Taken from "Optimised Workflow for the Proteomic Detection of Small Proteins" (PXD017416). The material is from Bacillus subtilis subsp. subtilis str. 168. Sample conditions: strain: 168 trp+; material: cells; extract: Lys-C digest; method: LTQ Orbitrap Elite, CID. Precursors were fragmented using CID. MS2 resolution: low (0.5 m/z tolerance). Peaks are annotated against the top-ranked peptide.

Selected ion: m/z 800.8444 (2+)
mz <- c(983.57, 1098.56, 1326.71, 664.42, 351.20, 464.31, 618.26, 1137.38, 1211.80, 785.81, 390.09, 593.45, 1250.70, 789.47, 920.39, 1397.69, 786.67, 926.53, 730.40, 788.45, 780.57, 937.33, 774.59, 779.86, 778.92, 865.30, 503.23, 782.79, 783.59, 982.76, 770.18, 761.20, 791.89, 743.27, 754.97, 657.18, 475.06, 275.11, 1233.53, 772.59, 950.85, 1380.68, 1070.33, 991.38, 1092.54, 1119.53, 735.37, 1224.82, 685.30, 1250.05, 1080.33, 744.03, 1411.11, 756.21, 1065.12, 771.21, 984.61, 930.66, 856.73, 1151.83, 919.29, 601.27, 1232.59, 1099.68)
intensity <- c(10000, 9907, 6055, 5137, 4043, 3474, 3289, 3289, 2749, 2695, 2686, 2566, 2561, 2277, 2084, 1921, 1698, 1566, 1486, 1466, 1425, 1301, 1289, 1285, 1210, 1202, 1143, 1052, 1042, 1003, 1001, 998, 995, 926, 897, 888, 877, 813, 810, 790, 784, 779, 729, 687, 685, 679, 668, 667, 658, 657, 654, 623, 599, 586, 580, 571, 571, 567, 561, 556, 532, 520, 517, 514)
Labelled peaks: 275.11 is b2, 351.20 is y3, 390.09 is b3, 464.31 is y4, 503.23 is b4, 593.45 is y5, 601.27 is b5-NH3, 618.26 is b5, 657.18 is b6-H2O, 664.42 is y6, 788.45 is b7-H2O, 791.89 is precursor-H2O^2+, 919.29 is b8-H2O, 926.53 is y8, 937.33 is b8, 983.57 is y9, 984.61 is y9 isotope, 991.38 is b9-NH3, 1098.56 is y10, 1099.68 is y10 isotope, 1119.53 is b10-H2O, 1137.38 is b10, 1211.80 is y11, 1232.59 is b11-H2O, 1250.70 is b11, 1326.71 is y12, 1397.69 is b12
Candidates:
1. (cam)-GC(cam)DLDGMMAEIFGK (medium, 75%)